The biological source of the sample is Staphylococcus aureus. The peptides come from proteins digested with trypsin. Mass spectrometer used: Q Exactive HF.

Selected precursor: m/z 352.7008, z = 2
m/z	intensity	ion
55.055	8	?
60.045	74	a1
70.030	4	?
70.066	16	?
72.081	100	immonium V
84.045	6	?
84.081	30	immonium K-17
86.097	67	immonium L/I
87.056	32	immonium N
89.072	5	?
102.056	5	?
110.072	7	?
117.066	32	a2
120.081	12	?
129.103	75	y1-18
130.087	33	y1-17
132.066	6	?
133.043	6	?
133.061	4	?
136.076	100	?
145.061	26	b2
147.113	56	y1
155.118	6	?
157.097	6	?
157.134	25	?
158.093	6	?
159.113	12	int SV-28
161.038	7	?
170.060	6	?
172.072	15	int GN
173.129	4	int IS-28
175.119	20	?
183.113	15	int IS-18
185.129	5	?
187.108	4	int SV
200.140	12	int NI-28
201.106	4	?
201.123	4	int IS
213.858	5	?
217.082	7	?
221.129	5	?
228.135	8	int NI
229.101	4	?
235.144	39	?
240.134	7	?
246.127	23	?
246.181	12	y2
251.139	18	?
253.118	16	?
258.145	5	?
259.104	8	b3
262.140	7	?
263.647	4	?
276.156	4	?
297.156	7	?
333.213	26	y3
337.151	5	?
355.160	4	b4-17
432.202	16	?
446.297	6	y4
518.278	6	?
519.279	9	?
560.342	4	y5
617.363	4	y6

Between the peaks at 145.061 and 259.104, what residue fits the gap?
Gap 114.043: asparagine (N), residue mass 114.043.

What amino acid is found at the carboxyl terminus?
K = lysine.

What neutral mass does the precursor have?
703.387 Da, i.e. (m/z − 1.00728) × 2.

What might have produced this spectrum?
SGNISVK (very high)

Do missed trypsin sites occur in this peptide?
No, none.

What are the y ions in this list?
y1, y2, y3, y4, y5 and y6.

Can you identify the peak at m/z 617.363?
What appears at m/z 617.363 is y6, namely the last 6 residues (GNISVK), charge 1+.